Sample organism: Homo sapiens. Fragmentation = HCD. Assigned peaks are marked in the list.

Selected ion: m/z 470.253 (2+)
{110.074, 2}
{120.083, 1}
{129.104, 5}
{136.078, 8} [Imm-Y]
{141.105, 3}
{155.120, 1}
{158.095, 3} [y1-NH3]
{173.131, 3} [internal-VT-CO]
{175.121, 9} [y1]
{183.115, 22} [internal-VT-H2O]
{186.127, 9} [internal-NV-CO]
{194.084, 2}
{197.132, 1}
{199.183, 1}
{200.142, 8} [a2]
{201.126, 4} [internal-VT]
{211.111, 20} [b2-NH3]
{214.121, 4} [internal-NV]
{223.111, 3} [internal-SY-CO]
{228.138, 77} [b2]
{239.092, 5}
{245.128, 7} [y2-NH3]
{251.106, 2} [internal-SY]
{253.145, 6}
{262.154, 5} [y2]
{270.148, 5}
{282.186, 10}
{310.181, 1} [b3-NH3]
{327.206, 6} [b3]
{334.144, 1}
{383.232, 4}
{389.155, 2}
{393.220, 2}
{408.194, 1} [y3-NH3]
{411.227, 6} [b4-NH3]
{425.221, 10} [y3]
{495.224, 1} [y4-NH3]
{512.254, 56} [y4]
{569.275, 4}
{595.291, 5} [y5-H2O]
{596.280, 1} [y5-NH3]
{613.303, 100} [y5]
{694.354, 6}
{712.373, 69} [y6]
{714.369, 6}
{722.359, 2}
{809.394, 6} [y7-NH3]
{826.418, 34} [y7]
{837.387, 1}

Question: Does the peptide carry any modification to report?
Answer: Negative.

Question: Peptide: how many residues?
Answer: 8 residues long.

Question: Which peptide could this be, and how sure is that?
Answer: LNVTSYSR
Confidence: 99%
Could also be: none in contention